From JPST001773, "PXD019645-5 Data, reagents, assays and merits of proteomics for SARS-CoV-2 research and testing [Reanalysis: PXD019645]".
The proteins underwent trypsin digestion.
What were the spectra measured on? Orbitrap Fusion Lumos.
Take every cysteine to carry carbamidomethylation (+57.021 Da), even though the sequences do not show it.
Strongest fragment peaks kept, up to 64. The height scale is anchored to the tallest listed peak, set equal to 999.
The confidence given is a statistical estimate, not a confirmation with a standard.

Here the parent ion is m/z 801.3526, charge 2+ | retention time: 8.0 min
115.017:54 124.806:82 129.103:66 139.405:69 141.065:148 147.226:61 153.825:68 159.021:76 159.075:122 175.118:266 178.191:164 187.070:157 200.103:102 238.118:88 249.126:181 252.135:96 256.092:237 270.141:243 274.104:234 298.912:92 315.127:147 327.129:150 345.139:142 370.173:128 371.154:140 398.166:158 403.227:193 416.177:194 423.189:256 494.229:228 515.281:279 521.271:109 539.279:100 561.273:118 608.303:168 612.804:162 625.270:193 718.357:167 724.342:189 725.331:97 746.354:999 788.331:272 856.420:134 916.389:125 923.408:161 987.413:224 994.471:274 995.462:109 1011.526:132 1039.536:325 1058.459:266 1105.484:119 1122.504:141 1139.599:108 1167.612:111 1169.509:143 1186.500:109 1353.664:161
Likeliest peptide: GTDAAQAAQYMAM[Oxidation]EK (99%)
Molecular formula: C65H104N18O25S2; Precursor error: +2.8 ppm; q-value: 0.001
Marked peaks:
m/z 129.103: y1-H2O
m/z 141.065: b2-H2O
m/z 159.075: b2
m/z 256.092: b3-H2O
m/z 274.104: b3
m/z 327.129: b4-H2O
m/z 345.139: b4
m/z 398.166: b5-H2O
m/z 416.177: b5
m/z 423.189: y3
m/z 494.229: y4
m/z 625.270: y5
m/z 788.331: y6
m/z 916.389: y7
m/z 987.413: y8
m/z 1058.459: y9
m/z 1169.509: y10-NH3
m/z 1186.500: y10